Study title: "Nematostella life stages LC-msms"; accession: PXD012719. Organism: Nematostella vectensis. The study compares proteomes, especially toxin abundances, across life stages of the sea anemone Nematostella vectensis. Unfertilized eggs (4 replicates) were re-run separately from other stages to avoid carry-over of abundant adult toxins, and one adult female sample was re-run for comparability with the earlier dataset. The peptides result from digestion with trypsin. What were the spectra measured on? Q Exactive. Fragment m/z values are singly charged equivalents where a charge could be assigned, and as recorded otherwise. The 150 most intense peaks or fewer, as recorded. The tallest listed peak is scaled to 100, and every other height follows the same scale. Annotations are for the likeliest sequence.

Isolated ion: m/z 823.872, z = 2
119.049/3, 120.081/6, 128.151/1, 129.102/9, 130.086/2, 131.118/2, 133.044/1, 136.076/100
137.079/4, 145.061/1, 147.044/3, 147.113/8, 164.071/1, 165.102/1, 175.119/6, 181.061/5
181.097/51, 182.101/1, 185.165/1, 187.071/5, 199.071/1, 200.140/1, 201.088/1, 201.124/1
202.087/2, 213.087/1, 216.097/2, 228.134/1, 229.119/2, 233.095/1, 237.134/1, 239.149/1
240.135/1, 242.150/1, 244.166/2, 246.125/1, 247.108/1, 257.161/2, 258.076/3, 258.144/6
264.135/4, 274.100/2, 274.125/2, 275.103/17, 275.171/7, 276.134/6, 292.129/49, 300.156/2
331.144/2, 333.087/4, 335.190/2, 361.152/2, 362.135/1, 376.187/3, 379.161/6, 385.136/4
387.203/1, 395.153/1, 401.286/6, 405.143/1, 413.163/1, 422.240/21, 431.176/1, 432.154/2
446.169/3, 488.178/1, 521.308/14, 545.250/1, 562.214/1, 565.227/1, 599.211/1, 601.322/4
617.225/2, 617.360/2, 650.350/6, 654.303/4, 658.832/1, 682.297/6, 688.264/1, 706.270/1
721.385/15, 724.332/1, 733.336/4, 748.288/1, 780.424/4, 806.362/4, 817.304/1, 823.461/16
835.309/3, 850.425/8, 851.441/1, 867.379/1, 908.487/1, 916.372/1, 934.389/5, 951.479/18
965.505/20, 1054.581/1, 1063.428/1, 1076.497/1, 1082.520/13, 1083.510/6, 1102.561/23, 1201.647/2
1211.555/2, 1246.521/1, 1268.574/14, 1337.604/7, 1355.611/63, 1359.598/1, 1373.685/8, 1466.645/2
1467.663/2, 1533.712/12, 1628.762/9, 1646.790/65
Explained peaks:
147.11  y1 +K
275.17  y2 +Q
422.24  y3 +F
521.31  y4 +V
650.35  y5 +E
721.39  y6 +A
850.43  y7 +E
951.48  y8 +T
1082.52  y9 +M
1211.56  y10 +E
1268.57  y11 +G
1355.61  y12 +S
292.13  b2 +YQ
379.16  b3 +S
565.23  b5 +GE
129.10  y1-H2O
130.09  y1-NH3
257.16  y2-H2O
258.14  y2-NH3
1337.60  y12-H2O
1466.65  y13-NH3
733.34  y13-H2O²⁺
275.10  b2-NH3
361.15  b3-H2O
362.14  b3-NH3
264.14  a2
145.06  int SG
187.07  int GE
201.09  int EA
201.12  int EV-CO
216.10  int QS
229.12  int EV
233.10  int MT
276.13  int FQ
300.16  int AEV
376.19  int EVF
405.14  int SGEM
431.18  int TEAE
120.08  Imm-F
136.08  Imm-Y
137.08  Imm-Y isotope
Top hit: YQSGEMTEAEVFQK
Conf.: 0.99
Theoretical neutral mass: 1645.7294 Da; Explained intensity: 56%; Bonds covered: 12 of 13; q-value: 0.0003; Measured neutral mass: 1645.729 Da; Stretches of unproven order: Y1-Q2